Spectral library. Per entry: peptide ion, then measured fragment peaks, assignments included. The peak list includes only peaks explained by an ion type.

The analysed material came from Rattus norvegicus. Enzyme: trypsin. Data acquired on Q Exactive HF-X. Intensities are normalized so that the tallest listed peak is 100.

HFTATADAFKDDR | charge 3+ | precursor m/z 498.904
<peaks>
257.140: I = 51 <a(2)>
267.140: I = 7 <y(4)++>
273.120: I = 4 <y(2)-NH3>
276.170: I = 4 <FK internal>
285.130: I = 72 <b(2)>
288.120: I = 8 <TAD internal>
290.150: I = 100 <y(2)>
306.150: I = 6 <b(6)-H2O++>
340.670: I = 16 <y(5)++>
376.190: I = 21 <y(6)++>
386.180: I = 11 <b(3)>
405.170: I = 37 <y(3)>
433.700: I = 7 <y(7)++>
439.210: I = 6 <b(4)-H2O>
457.220: I = 14 <b(4)>
469.220: I = 8 <y(8)++>
519.750: I = 11 <y(9)++>
533.270: I = 57 <y(4)>
540.260: I = 23 <b(5)-H2O>
555.260: I = 8 <y(10)++>
558.270: I = 9 <b(5)>
596.780: I = 5 <y(11)-H2O++>
605.790: I = 9 <y(11)++>
611.290: I = 6 <b(6)-H2O>
629.300: I = 9 <b(6)>
680.340: I = 37 <y(5)>
726.320: I = 6 <b(7)-H2O>
734.350: I = 4 <y(6)-NH3>
744.330: I = 23 <b(7)>
751.370: I = 34 <y(6)>
797.360: I = 6 <b(8)-H2O>
815.370: I = 6 <b(8)>
866.400: I = 28 <y(7)>
937.440: I = 20 <y(8)>
1038.480: I = 21 <y(9)>
1109.520: I = 7 <y(10)>
</peaks>
Reliability: firm

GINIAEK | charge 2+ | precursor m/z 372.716
<peaks>
258.140: I = 42 <y(2)-H2O>
276.150: I = 37 <y(2)>
285.160: I = 14 <b(3)>
299.170: I = 31 <NIA internal>
347.190: I = 93 <y(3)>
452.250: I = 14 <b(5)-NH3>
460.280: I = 27 <y(4)>
557.300: I = 26 <y(5)-NH3>
574.320: I = 100 <y(5)>
</peaks>
Reliability: good